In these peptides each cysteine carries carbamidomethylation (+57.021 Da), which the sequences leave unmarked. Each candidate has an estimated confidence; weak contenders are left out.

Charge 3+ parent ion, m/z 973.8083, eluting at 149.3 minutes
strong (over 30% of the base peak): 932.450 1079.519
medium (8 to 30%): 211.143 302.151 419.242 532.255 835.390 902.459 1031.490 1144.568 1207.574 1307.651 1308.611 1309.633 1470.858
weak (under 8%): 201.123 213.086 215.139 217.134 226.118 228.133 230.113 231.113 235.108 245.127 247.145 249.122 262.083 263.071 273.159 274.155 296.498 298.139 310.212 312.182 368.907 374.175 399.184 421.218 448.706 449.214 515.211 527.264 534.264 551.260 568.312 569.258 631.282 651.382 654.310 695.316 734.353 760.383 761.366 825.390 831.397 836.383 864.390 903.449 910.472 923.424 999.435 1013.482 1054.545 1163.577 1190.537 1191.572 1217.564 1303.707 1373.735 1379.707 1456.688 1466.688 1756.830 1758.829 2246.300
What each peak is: int. VT at 201.123; int. LT at 215.139; int. FP-28 at 217.134; int. TQ at 230.113; int. FT-18 at 231.113; int. FP at 245.127; int. FT at 249.122; int. TC at 262.083; int. PGF at 302.151; int. PTAE at 399.184; y3 at 419.242; int. PGFF at 449.214; b5-18 at 527.264; y4 at 534.264; y6 at 734.353; y7 at 835.390; b8 at 864.390; y8 at 932.450; y9 at 1079.519; b11 at 1163.577; y10-17 at 1190.537; y10 at 1207.574; y11 at 1308.611; y15 at 1756.830
ID: AVLTCFGDVVTPGFFTQFPTAEDIMR
Probability: 0.90
Modified residues: only the fixed ones
Calculated monoisotopic mass: 2918.3983 Da
Precursor error: +1.6 ppm
Matched intensity: 50%
Source protein: CD109 (MEDL_2887, A0A8S3PUP2)
Species: Mytilus edulis
Precursor neutral mass: 2918.403 Da
Residues the ladder does not order: A1-D8, V9-T11, P12-F15, A21-E22, I24-R26

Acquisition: The sample derives from Mytilus edulis. Conditions of this sample: material: digestive gland mitochondria; extract: phosphoprotein enrichment; treatment: hypoxia-reoxygenation (10 min anoxia, 15 min reoxygenation). Proteolysis: trypsin. Instrument of acquisition: Q Exactive.